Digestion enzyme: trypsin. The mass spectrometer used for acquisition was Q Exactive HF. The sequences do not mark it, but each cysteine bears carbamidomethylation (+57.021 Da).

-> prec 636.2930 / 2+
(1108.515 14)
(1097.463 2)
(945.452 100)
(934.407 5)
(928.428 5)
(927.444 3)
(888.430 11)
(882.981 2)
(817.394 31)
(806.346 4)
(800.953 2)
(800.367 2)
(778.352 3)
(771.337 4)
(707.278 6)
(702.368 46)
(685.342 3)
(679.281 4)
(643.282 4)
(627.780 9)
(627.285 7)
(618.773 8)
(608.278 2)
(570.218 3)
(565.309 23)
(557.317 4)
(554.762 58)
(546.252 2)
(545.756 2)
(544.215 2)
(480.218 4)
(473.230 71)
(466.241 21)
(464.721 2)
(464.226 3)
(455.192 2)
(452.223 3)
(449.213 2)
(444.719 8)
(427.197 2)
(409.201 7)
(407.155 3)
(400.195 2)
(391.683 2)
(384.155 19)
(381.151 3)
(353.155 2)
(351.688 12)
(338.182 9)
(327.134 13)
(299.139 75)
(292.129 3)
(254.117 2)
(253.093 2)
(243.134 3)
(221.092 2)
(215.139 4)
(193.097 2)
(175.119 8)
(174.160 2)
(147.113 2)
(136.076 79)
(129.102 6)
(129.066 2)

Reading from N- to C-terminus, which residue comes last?
R, that is, arginine.

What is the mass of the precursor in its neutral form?
It is 1270.571 Da, since (m/z − 1.00728) × 2 gives that value.

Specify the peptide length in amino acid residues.
10 residues.

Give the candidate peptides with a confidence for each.
YYGADHVQYR [0.99]

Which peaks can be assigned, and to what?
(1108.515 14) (y9)
(1097.463 2) (b9)
(945.452 100) (y8)
(934.407 5) (b8)
(928.428 5) (y8-NH3)
(927.444 3) (y8-H2O)
(888.430 11) (y7)
(882.981 2) (unassigned)
(817.394 31) (y6)
(806.346 4) (b7)
(800.953 2) (unassigned)
(800.367 2) (y6-NH3)
(778.352 3) (a7)
(771.337 4) (unassigned)
(707.278 6) (b6)
(702.368 46) (y5)
(685.342 3) (y5-NH3)
(679.281 4) (a6)
(643.282 4) (unassigned)
(627.780 9) (precursor-NH3++)
(627.285 7) (precursor-H2O++)
(618.773 8) (unassigned)
(608.278 2) (unassigned)
(570.218 3) (b5)
(565.309 23) (y4)
(557.317 4) (unassigned)
(554.762 58) (y9++)
(546.252 2) (y9-NH3++)
(545.756 2) (y9-H2O++)
(544.215 2) (unassigned)
(480.218 4) (internal DHVQ)
(473.230 71) (y8++)
(466.241 21) (y3)
(464.721 2) (y8-NH3++)
(464.226 3) (y8-H2O++)
(455.192 2) (b4)
(452.223 3) (unassigned)
(449.213 2) (y3-NH3)
(444.719 8) (y7++)
(427.197 2) (a4)
(409.201 7) (y6++)
(407.155 3) (internal YGAD)
(400.195 2) (y6-H2O++)
(391.683 2) (unassigned)
(384.155 19) (b3)
(381.151 3) (internal GADH)
(353.155 2) (unassigned)
(351.688 12) (y5++)
(338.182 9) (y2)
(327.134 13) (b2)
(299.139 75) (a2)
(292.129 3) (internal QY)
(254.117 2) (unassigned)
(253.093 2) (internal DH)
(243.134 3) (unassigned)
(221.092 2) (internal YG)
(215.139 4) (unassigned)
(193.097 2) (internal YG-CO)
(175.119 8) (y1)
(174.160 2) (unassigned)
(147.113 2) (unassigned)
(136.076 79) (immonium Y)
(129.102 6) (unassigned)
(129.066 2) (internal GA)

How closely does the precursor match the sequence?
Compared with the calculated m/z (636.2938), the error amounts to -1.3 ppm.

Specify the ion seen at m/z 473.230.
The peak at m/z 473.230 is the ion y8++, which here means the last 8 residues (GADHVQYR), charge 2+.

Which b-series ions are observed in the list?
b2, b3, b4, b5, b6, b7, b8 and b9.